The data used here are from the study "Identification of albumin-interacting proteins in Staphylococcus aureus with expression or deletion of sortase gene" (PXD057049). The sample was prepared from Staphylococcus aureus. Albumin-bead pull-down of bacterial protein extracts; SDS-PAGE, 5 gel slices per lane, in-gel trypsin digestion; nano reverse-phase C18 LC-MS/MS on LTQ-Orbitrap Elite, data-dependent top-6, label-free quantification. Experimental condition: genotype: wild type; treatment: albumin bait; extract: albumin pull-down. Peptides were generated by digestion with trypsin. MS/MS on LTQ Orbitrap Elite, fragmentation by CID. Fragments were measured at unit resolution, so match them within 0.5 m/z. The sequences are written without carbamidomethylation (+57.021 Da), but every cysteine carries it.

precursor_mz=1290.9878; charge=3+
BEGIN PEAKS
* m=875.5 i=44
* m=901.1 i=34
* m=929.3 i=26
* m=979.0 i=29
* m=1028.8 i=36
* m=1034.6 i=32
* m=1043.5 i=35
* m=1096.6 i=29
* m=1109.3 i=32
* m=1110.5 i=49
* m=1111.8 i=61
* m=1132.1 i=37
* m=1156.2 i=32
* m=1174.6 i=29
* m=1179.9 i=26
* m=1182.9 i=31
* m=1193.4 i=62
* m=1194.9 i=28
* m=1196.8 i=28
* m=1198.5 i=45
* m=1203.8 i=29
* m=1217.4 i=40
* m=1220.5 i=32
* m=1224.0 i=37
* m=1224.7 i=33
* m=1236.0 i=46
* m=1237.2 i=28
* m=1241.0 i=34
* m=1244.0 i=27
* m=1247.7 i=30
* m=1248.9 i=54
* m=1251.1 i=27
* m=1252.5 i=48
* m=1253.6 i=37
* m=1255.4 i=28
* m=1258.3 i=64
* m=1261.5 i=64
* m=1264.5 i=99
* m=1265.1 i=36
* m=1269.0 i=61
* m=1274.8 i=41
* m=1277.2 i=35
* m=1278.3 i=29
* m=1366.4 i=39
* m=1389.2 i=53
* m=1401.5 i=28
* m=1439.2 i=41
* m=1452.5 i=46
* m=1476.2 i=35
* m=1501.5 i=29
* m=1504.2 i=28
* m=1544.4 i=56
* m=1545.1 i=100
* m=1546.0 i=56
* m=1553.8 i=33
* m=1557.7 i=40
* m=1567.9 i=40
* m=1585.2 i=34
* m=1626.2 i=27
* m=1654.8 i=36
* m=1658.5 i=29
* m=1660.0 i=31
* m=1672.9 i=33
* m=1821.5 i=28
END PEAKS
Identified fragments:
- 1110.5: y_10
- 1034.6: y_20++
- 1248.9: y_24++
- 1401.5: y_27++
- 1544.4: y_30++
- 1658.5: y_32++
- 1174.6: b_23++
Candidate: NVDQVEVGKTAAYLLSDLSSGVTGENIHVDSGFHAIK
Confidence in the match: 0.60
Competing matches: other (0.40)